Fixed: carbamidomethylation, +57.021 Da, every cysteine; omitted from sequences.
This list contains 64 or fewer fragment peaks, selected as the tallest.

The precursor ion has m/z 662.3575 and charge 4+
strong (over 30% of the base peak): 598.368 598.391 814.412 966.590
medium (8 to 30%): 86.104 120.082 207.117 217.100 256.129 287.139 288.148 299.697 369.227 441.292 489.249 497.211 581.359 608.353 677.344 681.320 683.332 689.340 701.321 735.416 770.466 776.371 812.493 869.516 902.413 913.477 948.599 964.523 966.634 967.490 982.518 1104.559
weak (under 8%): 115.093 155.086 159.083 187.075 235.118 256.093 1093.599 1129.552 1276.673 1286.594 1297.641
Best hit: FSAPPNSLVSFFDASLPGTLPVLNR (confidence 0.90)
Formula: C123H188N30O35
Monoisotopic mass: 2645.3853 Da
Precursor error: +5.9 ppm
Bond coverage: 7 of 24
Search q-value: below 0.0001
Protein's organism: Homo sapiens
Neutral mass: 2645.401 Da
Order not shown by the fragments: F1-S7, S10-L16, T19-L20, P21-R25
Ion assignments: {"598.368": "y5", "812.493": "y7", "869.516": "y8", "966.590": "y9", "701.321": "b7", "814.412": "b8", "913.477": "b9", "964.523": "y18-H2O 2+", "217.100": "b2-H2O", "982.518": "b10-H2O", "1129.552": "b11-H2O", "207.117": "a2", "256.129": "SAP internal", "120.082": "immonium F"}

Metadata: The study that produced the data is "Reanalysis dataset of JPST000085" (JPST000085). Sample species: Homo sapiens. The sample: strain: 585A1 induced pluripotent stem cell line; material: cells. Protease for the digest: trypsin. Note that the instrument was TripleTOF 5600.